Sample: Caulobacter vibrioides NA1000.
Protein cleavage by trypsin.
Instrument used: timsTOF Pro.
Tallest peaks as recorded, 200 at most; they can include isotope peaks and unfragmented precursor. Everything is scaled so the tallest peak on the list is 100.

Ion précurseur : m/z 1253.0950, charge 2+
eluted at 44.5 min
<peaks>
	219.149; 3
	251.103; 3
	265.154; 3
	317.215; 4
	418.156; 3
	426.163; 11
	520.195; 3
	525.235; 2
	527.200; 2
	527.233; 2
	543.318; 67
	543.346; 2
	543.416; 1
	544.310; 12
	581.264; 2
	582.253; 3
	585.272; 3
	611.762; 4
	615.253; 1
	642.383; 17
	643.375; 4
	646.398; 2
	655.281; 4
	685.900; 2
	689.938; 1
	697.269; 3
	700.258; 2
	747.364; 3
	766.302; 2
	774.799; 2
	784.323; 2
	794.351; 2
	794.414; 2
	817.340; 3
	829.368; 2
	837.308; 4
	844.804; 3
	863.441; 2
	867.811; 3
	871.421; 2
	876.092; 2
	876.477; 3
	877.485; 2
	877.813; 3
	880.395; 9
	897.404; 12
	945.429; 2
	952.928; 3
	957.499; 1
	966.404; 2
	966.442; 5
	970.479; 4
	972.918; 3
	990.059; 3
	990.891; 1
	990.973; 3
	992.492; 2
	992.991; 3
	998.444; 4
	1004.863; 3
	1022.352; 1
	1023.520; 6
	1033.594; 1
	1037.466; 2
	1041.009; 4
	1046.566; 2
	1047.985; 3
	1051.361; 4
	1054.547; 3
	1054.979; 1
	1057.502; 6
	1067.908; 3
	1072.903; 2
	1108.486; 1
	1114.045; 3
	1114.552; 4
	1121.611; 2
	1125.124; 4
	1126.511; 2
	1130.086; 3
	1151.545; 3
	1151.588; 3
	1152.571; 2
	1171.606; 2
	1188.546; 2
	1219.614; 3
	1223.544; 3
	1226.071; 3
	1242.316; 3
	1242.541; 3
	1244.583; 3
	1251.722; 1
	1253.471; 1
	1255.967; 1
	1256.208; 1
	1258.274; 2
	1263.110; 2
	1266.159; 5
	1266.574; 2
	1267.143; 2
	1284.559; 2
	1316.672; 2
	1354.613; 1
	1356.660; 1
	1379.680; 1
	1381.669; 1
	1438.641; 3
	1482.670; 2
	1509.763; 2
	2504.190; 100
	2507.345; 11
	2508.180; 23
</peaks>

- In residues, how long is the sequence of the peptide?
  It has 23 residues.

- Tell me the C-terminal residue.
  Residue: lysine (K).

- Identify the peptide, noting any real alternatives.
  DYFVGDSLTGADIQM(ox)SFVPEVAK [99%]

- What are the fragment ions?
  a2 = 251.103; y3 = 317.215; b3 = 426.163; b4 = 525.235; y5 = 543.318; b5 = 582.253; y6 = 642.383; b6 = 697.269; b7-18 = 766.302; b7 = 784.323; y8 = 876.477; y8 13C = 877.485; b8 = 897.404; y19^2 = 990.973; b9 = 998.444; y9 = 1023.520; b10-18 = 1037.466; b11-18 = 1108.486; y21^2 = 1114.045; y21^2 13C = 1114.552; b11 = 1126.511; y10 = 1151.588; b12-18 = 1223.544; precursor-17^2 = 1244.583; b13 = 1354.613; y12 = 1379.680; b14 = 1482.670

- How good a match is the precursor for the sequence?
  The calculated value is m/z 1253.0963, and the resulting error is -1.1 ppm.

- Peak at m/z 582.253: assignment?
  For m/z 582.253, the assignment is b5: the first 5 residues (DYFVG), charge 1+.

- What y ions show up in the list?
  y3, y5, y6, y8, y9, y10, y12, y19 and y21.